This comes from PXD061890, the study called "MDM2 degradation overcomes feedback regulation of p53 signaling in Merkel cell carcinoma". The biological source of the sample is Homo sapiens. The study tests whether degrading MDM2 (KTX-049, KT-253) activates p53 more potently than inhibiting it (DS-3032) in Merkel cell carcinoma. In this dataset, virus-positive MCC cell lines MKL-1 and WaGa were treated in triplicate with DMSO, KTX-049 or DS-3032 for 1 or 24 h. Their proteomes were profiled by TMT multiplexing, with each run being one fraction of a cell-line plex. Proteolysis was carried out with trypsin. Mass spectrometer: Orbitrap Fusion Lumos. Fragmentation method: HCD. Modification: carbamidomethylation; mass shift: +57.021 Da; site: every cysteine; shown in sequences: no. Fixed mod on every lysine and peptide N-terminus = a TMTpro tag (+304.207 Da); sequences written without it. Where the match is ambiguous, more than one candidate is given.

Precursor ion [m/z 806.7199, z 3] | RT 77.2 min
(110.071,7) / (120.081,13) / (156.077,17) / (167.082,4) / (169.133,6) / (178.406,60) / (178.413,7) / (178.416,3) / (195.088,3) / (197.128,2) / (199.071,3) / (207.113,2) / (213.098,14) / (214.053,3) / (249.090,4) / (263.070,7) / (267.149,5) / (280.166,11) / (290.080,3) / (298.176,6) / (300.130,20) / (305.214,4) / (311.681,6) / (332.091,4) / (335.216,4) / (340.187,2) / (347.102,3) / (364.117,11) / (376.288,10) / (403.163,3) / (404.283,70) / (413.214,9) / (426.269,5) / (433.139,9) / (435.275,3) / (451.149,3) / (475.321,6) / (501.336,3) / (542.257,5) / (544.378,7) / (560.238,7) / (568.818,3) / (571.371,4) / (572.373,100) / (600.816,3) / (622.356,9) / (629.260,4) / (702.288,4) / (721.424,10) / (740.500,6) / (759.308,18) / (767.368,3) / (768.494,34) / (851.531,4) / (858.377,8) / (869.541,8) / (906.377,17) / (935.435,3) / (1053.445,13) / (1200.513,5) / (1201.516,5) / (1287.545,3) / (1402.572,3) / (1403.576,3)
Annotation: y1 +H at 156.077; y2 +G at 213.098; y3 +S at 300.130; y4 +L at 413.214; y4(2+) at 207.113; y5 +E at 542.257; y6 +C at 702.288; y7 +G at 759.308; y8 +F at 906.377; y9 +F at 1053.445; y10 +F at 1200.513; y11 +S at 1287.545; y12 +D at 1402.572; b1 +V at 404.283; b2 +P at 501.336; b3 +A at 572.373; b5 +PV at 768.494; b6 +T at 869.541; y2-H2O at 195.088; b6-H2O at 851.531; a1 at 376.288; a3 at 544.378; a5 at 740.500; PV-CO internal at 169.133; PV internal at 197.128; TM(+15.99) internal at 249.090; M(+15.99)D internal at 263.070; PVT-H2O internal at 280.166; CE internal at 290.080; PVT internal at 298.176; GCE internal at 347.102; TM(+15.99)D internal at 364.117; CEL internal at 403.163; TM(+15.99)DS internal at 451.149; PVTM(+15.99)D internal at 560.238; H immonium at 110.071; F immonium at 120.081; tag ion at 305.214; y10 isotope at 1201.516; y12 isotope at 1403.576
Best candidate: VPAPVTM(+15.99)DSFFFGCELSGH 99%
Error: +0.9 ppm | Backbone bonds with an ion: 17 of 18 | From protein: Nucleoplasmin-3 (NPM3, O75607) | Cleavage: one end was not made by the enzyme